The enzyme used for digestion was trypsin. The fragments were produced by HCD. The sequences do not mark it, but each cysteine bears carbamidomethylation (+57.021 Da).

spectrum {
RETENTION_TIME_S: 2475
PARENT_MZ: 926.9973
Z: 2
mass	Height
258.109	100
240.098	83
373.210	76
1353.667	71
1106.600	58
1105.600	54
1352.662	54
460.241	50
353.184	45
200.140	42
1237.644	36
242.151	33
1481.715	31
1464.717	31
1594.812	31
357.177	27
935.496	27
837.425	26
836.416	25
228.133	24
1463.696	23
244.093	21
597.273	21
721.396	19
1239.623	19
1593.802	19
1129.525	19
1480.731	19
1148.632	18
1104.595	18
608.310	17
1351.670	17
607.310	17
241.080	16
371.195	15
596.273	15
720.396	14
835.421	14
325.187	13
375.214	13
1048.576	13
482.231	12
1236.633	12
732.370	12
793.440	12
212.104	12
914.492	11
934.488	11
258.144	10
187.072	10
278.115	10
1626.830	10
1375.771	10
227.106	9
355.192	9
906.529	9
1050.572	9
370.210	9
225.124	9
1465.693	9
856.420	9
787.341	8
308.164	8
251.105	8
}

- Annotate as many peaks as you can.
  793.440 is y6 | 906.529 is y7 +I | 1148.632 is y9 +NQ | 1375.771 is y11 +NI | 228.133 is b2 +NI | 1352.662 is b11 | 1480.731 is b12 +Q | 1593.802 is b13 +L | 1463.696 is b12-NH3 | 200.140 is a2 | 1353.667 is b11 iso1 | 1594.812 is b13 iso1

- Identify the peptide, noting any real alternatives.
  NISYNINQIYEQLIK
Estimated confidence: high

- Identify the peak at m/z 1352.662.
  The m/z 1352.662 peak is b11, meaning the first 11 residues (NISYNINQIYE), charge 1+.

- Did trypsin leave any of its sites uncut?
  No, none.

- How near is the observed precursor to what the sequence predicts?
  The error is +3.8 ppm relative to the theoretical m/z of 926.9938.

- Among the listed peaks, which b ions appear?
  b2, b11, b12 and b13.